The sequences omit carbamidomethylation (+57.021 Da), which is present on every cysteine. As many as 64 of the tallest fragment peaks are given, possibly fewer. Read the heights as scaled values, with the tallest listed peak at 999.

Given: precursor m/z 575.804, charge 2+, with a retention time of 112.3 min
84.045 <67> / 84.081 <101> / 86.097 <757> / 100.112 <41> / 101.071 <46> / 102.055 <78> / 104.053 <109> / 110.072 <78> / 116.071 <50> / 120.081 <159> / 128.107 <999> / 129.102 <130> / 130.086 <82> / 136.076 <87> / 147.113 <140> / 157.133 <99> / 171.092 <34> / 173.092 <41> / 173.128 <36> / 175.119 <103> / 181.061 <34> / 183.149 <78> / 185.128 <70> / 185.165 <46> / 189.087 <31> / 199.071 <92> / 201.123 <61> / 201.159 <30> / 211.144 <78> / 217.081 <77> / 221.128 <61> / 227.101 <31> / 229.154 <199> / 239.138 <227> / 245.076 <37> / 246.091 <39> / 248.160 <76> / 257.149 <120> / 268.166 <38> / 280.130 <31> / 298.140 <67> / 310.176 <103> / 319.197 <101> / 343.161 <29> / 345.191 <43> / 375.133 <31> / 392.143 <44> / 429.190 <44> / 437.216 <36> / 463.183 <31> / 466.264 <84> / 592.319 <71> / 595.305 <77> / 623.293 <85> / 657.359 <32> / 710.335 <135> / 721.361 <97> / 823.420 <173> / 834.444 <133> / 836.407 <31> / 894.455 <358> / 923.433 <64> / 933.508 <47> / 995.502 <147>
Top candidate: [+42.0106]-ITALDEFATK
Match confidence: likely
Lower-ranked matches: none
Observed mass: 1149.593 Da
Peaks accounted for: 147.113 = y1 +K, 248.160 = y2 +T, 319.197 = y3 +A, 466.264 = y4 +F, 595.305 = y5 +E, 710.335 = y6 +D, 823.420 = y7 +L, 894.455 = y8 +A, 995.502 = y9 +T, 257.149 = b2 +[+42.0106]-IT, 129.102 = y1-H2O, 130.086 = y1-NH3, 239.138 = b2-H2O, 310.176 = b3-H2O, 128.107 = a1, 229.154 = a2, 157.133 = int AL-CO, 173.092 = int TA, 185.128 = int AL, 217.081 = int DE-CO, 245.076 = int DE, 392.143 = int DEF, 463.183 = int DEFA, 84.045 = imm(E-H2O), 84.081 = imm(K-NH3), 86.097 = imm(L/I), 102.055 = imm(E), 120.081 = imm(F)

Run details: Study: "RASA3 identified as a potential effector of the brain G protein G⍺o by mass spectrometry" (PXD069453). The sample is from Mus musculus. The sample: material: whole brain lysate immunoprecipitate; treatment: anti-Gαo IP, GDP; dose: 100 µM nucleotide; extract: gel plug in-gel tryptic digest. The proteins were cleaved with trypsin. Fragment spectra were generated by HCD and measured on Q Exactive Plus.